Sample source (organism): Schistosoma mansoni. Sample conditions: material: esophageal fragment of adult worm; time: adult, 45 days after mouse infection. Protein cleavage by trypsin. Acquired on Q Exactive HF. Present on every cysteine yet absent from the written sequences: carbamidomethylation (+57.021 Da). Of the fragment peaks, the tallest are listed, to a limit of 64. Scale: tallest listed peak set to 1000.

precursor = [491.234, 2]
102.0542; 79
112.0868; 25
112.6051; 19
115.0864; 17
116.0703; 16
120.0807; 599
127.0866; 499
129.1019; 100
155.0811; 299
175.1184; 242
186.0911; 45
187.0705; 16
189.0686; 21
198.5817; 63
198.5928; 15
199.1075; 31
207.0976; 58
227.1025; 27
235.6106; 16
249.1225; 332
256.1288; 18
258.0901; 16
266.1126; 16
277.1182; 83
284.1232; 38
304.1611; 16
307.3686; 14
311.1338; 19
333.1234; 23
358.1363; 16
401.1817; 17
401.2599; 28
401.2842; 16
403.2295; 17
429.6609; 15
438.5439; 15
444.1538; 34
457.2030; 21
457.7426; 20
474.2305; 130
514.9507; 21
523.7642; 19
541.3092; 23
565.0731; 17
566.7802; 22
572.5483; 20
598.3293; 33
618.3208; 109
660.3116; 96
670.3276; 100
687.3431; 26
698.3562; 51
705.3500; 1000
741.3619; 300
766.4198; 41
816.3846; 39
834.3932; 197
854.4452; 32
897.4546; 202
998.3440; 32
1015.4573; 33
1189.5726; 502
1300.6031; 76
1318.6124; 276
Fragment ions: 175.1184 y1 +R, 304.1611 y2 +E, 403.2295 y3 +V, 618.3208 y5 +SQ, 705.3500 y6 +S, 834.3932 y7 +E, 277.1182 b2 +FE, 687.3431 y6-H2O, 816.3846 y7-H2O, 249.1225 a2, 102.0542 immonium E, 112.0868 immonium R-NH3, 120.0807 immonium F
Best match: FESSQVER
Confidence in the match: near certain, 99%
Intensity explained: 43%; Bonds covered: 6 of 7; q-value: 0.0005; Protein: Mitochondrial-processing peptidase subunit beta (A0A3Q0KC72); Organism: Schistosoma mansoni; Measured neutral mass: 980.453 Da